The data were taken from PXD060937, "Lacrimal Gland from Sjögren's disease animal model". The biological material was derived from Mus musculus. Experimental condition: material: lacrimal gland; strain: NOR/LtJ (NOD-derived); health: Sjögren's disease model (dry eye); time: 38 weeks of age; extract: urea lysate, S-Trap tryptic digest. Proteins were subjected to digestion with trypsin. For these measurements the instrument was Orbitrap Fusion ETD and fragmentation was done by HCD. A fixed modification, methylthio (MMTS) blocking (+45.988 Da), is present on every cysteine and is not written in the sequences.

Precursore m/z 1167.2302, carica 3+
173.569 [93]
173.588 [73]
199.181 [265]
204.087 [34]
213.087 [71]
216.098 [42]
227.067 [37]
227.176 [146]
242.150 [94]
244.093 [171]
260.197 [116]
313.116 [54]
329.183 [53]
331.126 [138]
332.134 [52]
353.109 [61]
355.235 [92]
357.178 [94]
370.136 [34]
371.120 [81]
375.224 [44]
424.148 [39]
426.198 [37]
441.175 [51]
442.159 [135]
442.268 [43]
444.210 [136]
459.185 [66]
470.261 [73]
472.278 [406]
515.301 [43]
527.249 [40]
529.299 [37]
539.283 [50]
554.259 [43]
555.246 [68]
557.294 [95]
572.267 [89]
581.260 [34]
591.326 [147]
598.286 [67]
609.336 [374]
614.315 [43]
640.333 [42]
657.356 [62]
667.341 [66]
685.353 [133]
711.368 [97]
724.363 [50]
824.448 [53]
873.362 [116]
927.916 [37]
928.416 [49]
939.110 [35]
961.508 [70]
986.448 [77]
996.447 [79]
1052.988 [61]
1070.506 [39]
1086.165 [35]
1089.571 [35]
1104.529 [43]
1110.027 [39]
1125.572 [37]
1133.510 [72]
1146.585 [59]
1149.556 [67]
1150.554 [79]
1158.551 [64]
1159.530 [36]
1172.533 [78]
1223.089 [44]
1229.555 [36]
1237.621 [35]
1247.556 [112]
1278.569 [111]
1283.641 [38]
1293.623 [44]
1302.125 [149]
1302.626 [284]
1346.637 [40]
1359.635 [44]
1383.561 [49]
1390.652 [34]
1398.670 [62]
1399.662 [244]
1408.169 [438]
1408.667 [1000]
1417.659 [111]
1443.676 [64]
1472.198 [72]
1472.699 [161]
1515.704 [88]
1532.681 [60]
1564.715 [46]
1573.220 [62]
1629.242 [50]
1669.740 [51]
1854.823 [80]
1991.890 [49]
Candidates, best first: {"LLQDSGAPDGTLNIIHGQHDAVNFICDHPDIK": 0.99}
Modifications: only the fixed ones
Molecular formula: C151H235N43O49S2
Precursor error: +0.8 ppm
Intensity explained: 74%
Bonds covered: 25 of 31
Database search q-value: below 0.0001
Precursor neutral mass: 3498.669 Da
Peak identities: [(260.197, "y2"), (375.224, "y3"), (472.278, "y4"), (609.336, "y5"), (724.363, "y6"), (873.362, "y7"), (986.448, "y8"), (1133.510, "y9"), (1247.556, "y10"), (1346.637, "y11"), (1417.659, "y12"), (1532.681, "y13"), (1669.740, "y14"), (1854.823, "y16"), (927.916, "y16(2+)"), (1991.890, "y17"), (996.447, "y17(2+)"), (1052.988, "y18(2+)"), (1223.089, "y21(2+)"), (1302.125, "y23(2+)"), (1359.635, "y24(2+)"), (1408.169, "y25(2+)"), (1443.676, "y26(2+)"), (1472.198, "y27(2+)"), (1515.704, "y28(2+)"), (1573.220, "y29(2+)"), (227.176, "b2"), (355.235, "b3"), (470.261, "b4"), (557.294, "b5"), (614.315, "b6"), (685.353, "b7"), (591.326, "y5-18"), (1229.555, "y10-18"), (1399.662, "y12-18"), (1293.623, "y23-17(2+)"), (1564.715, "y29-17(2+)"), (539.283, "b5-18"), (667.341, "b7-18"), (199.181, "a2"), (442.268, "a4"), (529.299, "a5"), (657.356, "a7"), (213.087, "int. PD"), (216.098, "int. SGA"), (242.150, "int. LQ"), (244.093, "int. QD"), (313.116, "int. QDS-18"), (329.183, "int. TLN"), (331.126, "int. QDS"), (357.178, "int. LQD"), (444.210, "int. LQDS"), (598.286, "int. PDGTLN"), (928.416, "y16(2+)+i"), (1302.626, "y23(2+)+i"), (1408.667, "y25(2+)+i"), (1472.699, "y27(2+)+i")]